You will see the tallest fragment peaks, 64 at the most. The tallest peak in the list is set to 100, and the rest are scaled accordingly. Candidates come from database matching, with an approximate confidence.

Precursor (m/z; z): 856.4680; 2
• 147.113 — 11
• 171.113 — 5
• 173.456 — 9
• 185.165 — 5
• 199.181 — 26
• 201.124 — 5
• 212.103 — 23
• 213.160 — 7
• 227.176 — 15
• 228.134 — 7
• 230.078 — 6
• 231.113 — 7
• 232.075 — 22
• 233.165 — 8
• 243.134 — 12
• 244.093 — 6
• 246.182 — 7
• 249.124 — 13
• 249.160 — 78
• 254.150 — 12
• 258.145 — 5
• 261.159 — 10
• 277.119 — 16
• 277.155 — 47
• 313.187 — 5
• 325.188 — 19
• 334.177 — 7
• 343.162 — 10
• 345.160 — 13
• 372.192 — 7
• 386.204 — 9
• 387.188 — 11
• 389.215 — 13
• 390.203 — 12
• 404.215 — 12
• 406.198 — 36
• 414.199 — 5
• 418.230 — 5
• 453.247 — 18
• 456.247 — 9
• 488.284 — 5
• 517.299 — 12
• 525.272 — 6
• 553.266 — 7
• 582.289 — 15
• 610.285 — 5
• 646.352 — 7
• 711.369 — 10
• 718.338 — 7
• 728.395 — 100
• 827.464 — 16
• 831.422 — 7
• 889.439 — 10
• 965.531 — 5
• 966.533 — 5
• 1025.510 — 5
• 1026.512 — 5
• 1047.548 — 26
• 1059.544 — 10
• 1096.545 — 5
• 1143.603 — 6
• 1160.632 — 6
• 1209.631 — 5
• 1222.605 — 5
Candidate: LINDIAQIINADGDVK
Confidence: 90%
Other possibilities: none in contention
Chemical formula: C74H126N20O26 | Calculated mass: 1710.9152 Da | Bonds covered: 8 of 15 | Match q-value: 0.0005 | Protein: Alpha-1,4 glucan phosphorylase (glgP, D5RDL7) | Observed mass: 1710.921 Da | Order not shown by the fragments: N3-D4, A6-I8, N10-D12, G13-D14
Assignments: 147.113: y1 +K, 246.182: y2 +V, 418.230: y4 +GD, 718.338: y7 +NAD, 831.422: y8 +I, 1143.603: y11 +AQI, 227.176: b2 +LI, 456.247: b4 +ND, 199.181: a2

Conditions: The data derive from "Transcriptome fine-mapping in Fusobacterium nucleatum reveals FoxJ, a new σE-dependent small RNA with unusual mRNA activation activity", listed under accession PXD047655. The material is from Fusobacterium nucleatum subsp. nucleatum ATCC 23726. Recorded for this sample: strain: ATCC 23726; material: cells; genome: NZ_CP028109.1. Enzymatic digestion was performed using trypsin. Data were collected with HCD fragmentation on Orbitrap Fusion.